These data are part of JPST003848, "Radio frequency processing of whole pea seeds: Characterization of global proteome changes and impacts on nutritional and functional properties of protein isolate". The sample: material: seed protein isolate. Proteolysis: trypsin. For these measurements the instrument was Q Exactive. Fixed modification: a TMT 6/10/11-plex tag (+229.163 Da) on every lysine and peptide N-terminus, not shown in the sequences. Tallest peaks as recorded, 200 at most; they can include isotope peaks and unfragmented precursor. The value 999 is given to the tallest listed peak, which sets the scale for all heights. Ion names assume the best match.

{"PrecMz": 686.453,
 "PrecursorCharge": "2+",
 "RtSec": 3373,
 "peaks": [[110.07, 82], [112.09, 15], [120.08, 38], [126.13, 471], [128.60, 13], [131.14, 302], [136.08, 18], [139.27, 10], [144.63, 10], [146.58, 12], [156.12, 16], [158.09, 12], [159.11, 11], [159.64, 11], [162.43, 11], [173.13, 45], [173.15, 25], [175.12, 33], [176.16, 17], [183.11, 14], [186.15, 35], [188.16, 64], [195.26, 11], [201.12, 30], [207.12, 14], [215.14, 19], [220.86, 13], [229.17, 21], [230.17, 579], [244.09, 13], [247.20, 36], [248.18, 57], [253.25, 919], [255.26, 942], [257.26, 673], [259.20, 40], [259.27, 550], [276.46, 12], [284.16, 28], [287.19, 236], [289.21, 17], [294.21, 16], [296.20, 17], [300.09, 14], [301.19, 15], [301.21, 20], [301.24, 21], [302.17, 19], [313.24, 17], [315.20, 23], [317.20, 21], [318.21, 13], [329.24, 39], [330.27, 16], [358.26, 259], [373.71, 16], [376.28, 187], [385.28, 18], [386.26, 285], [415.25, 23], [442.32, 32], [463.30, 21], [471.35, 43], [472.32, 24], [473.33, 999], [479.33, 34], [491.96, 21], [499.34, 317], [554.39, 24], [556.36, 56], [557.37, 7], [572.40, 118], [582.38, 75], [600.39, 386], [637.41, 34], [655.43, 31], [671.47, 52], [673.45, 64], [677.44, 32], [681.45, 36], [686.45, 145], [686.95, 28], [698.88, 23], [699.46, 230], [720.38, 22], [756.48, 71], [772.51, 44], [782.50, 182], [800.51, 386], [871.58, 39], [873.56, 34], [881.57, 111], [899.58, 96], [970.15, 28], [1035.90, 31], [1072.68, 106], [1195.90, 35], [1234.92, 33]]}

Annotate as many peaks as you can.
376.28: y1, 473.33: y2, 572.40: y3, 673.45: y4, 772.51: y5, 873.56: y6, 287.19: b1, 386.26: b2, 499.34: b3, 600.39: b4, 699.46: b5, 800.51: b6, 899.58: b7, 554.39: y3-H2O, 655.43: y4-H2O, 582.38: b4-H2O, 681.45: b5-H2O, 782.50: b6-H2O, 881.57: b7-H2O, 259.20: a1, 358.26: a2, 471.35: a3, 671.47: a5, 871.58: a7, 677.44: precursor-H2O++, 686.45: precursor++, 173.13: internal TV-CO, 183.11: internal TV-H2O, 201.12: internal TV, 215.14: internal LT, 284.16: internal TVT-H2O, 302.17: internal TVT, 415.25: internal LTVT, 230.17: intact tag, 126.13: reporter ion, 131.14: reporter ion, 686.95: precursor++ isotope

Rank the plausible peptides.
GVLTVTVPK
Match confidence: very strong, 99%
Not ruled out: none found